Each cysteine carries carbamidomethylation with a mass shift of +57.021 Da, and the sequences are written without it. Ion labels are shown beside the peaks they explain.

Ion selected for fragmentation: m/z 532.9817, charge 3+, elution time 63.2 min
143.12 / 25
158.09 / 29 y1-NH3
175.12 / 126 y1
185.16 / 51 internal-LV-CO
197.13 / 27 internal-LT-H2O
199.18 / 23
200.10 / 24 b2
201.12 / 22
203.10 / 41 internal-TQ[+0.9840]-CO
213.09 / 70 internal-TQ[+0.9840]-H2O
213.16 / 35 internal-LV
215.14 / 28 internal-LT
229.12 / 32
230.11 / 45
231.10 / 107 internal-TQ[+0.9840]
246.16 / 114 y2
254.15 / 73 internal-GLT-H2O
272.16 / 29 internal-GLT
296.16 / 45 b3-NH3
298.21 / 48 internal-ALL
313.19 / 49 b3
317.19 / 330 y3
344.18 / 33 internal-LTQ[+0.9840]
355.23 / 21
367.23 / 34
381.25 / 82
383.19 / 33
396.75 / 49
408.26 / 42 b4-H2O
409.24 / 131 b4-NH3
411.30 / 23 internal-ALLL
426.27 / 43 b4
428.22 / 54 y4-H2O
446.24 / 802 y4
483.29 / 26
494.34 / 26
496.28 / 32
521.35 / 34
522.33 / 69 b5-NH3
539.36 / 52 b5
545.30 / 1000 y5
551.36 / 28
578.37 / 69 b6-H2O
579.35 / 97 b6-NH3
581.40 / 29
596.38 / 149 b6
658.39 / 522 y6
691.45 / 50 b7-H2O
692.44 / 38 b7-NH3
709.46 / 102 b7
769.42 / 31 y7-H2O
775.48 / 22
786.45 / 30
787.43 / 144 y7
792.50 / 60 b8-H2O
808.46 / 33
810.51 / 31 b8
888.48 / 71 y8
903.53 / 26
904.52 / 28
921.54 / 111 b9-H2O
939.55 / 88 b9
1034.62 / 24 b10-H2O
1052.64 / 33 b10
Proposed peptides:
1. QALLLGLTQ[+0.9840]LVEAAR - 0.99
Mass error: -0.9 ppm
Organism: Homo sapiens

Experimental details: The specimen is from Homo sapiens. Digestion protease: trypsin. Which fragmentation method? HCD.